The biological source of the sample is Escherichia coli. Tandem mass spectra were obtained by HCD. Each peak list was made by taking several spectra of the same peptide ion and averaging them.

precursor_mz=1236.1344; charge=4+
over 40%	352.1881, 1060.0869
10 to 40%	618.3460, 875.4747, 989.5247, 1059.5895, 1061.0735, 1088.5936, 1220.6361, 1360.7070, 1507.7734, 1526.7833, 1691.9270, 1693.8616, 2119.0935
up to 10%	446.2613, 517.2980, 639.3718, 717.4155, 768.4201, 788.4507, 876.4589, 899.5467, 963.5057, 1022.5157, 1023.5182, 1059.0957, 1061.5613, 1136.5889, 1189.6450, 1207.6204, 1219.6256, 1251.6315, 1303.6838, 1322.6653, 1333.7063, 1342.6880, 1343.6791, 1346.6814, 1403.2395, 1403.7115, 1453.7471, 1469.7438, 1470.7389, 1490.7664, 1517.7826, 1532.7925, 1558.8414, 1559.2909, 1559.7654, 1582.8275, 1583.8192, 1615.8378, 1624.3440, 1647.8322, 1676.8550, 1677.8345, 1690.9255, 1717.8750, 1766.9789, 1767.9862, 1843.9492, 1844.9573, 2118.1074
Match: LDPVTLEVTQAIHN[+0.9840]DLKPFGATIN[+0.9840]NTTQTLWFGNTVNSAVTAIDAK (tentative, 45%) / LDPVTLEVTQAIHN[+0.9840]DLKPFGATINN[+0.9840]TTQTLWFGNTVNSAVTAIDAK (doubtful, 35%) / LDPVTLEVTQAIHNDLKPFGATIN[+0.9840]N[+0.9840]TTQTLWFGNTVNSAVTAIDAK (doubtful, 5%)
Protein match: Uncharacterized protein YncE (yncE, P76116)
Residues: 74-119
Species: Escherichia coli
Ions assigned for the first candidate: 446.2613 -> y4, 517.2980 -> y5, 618.3460 -> y6, 717.4155 -> y7, 788.4507 -> y8, 875.4747 -> y9, 989.5247 -> y10, 1088.5936 -> y11, 1189.6450 -> y12, 1303.6838 -> y13, 1360.7070 -> y14, 1507.7734 -> y15, 1693.8616 -> y16, 639.3718 -> b6, 768.4201 -> b7, 1532.7925 -> b14, 1647.8322 -> b15, 1453.7471 -> b27^2+, 1517.7826 -> b28^2+, 1717.8750 -> b31^2+, 1251.6315 -> b34^3+, 1342.6880 -> y14-18, 1343.6791 -> y14-17, 2119.0935 -> y20-18, 1469.7438 -> y28-18^2+, 1559.2909 -> b29-18^2+, 1615.8378 -> b30-18^2+